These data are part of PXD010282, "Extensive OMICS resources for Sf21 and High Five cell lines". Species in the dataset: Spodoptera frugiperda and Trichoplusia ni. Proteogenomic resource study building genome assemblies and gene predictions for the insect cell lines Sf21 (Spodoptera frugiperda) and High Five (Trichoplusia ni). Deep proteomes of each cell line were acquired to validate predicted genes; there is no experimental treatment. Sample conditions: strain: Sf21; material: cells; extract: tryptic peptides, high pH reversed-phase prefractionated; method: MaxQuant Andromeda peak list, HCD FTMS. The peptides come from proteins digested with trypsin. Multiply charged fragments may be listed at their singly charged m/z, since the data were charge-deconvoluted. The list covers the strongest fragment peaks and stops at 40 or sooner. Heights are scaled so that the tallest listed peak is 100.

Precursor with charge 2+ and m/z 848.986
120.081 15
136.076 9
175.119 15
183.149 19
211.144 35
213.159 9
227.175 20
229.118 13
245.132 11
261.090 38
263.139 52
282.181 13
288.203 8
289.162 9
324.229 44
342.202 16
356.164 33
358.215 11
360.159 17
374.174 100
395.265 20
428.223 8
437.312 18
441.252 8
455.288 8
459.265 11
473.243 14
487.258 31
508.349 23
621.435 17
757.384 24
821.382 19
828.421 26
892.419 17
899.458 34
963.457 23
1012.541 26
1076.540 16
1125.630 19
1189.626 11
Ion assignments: 175.119 = y1, 282.181 = b3, 288.203 = y2, 324.229 = internal-LPL, 395.265 = b4, 437.312 = internal-LPLL, 508.349 = b5, 621.435 = b6, 757.384 = y7-CH4SO, 821.382 = y7, 828.421 = y8-CH4SO, 892.419 = y8, 899.458 = y9-CH4SO, 963.457 = y9, 1012.541 = y10-CH4SO, 1076.540 = y10, 1125.630 = y11-CH4SO, 1189.626 = y11
Best hit: ALPLLLLAAGAEM(ox)ELR 99%
Formula: C76H133N19O22S
Backbone bonds with an ion: 9 of 15
Measured neutral mass: 1695.957 Da